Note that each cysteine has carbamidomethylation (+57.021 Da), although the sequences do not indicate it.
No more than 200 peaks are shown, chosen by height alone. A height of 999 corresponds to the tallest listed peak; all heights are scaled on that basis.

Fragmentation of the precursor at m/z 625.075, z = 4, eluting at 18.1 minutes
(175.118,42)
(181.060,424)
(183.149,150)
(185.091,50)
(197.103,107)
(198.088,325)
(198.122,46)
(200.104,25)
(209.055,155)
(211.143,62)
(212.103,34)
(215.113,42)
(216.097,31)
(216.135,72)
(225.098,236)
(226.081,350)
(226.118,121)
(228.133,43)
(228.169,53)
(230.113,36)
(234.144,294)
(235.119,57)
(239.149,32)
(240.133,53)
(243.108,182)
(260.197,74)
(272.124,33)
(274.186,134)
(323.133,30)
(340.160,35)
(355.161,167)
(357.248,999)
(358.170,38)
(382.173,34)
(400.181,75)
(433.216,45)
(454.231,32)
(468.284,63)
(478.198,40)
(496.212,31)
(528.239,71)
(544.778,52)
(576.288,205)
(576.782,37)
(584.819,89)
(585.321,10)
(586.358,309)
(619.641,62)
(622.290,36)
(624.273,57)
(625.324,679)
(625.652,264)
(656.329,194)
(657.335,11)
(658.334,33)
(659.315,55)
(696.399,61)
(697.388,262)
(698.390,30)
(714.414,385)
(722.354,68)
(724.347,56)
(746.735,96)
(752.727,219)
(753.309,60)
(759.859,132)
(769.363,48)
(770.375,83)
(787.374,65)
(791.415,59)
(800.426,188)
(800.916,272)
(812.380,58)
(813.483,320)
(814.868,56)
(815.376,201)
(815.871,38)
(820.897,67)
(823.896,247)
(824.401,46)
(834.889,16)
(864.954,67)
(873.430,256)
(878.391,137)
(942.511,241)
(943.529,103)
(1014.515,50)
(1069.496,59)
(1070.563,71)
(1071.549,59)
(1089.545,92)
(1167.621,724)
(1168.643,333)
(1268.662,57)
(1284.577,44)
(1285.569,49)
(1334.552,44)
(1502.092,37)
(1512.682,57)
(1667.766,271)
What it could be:
* QNPSSQQKPPHTPQEVQTQPLK - 0.99
PTMs: none
Molecular formula: C107H173N33O36
Monoisotopic mass: 2496.2721 Da
Explained intensity: 52%
Bonds covered: 12 of 21
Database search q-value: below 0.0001
Protein match: ASTRA-associated protein 1 (SMACR_03744, A0A8S8ZIL0)
Position in protein: 322-343
Protein's organism: Sordaria macrospora
Residues whose order the peaks leave open: Q1-N2, S4-K8, P9-H11, T18-Q19, L21-K22
Interpreted peaks:
y2 +LK: 260.197
y3 +P: 357.248
y5 +TQ: 586.358
y6 +Q: 714.414
y7 +V: 813.483
y8 +E: 942.511
y9 +Q: 1070.563
y10 +P: 1167.621
y11 +T: 1268.662
y14²⁺ +PPH: 800.426
b2 +QN: 243.108
b3 +P: 340.160
y4-NH3: 468.284
y6-H2O: 696.399
y6-NH3: 697.388
y14-H2O²⁺: 791.415
b2-H2O: 225.098
b2-NH3: 226.081
b3-NH3: 323.133
b5-H2O: 496.212
b7-NH3: 753.309
b14-H2O²⁺: 769.363
b15-NH3: 1667.766
a2: 215.113
PL-CO internal: 183.149
PS internal: 185.091
SQ-H2O internal: 198.088
PQ-CO internal: 198.122
PL internal: 211.143
NP internal: 212.103
SQ internal: 216.097
PQ internal: 226.118
VQ internal: 228.133
QT internal: 230.113
PH internal: 235.119
PSS internal: 272.124
PQE internal: 355.161
QTQ internal: 358.170
PSSQ internal: 400.181
PPHT internal: 433.216
PQEV internal: 454.231
PSSQQ internal: 528.239
PSSQQK internal: 656.329
PSSQQK internal isotope: 657.335
y6-NH3 isotope: 698.390

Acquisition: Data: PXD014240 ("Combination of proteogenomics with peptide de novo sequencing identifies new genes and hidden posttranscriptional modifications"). This sample is of Sordaria macrospora origin. Experimental condition: strain: R19027 (wild type); genotype: wild type; genome: PRJNA391581; material: mycelium; time: 7 days; medium: BMM liquid medium; method: trypsin digestion, pH 8. The protein sample was treated with trypsin for digestion.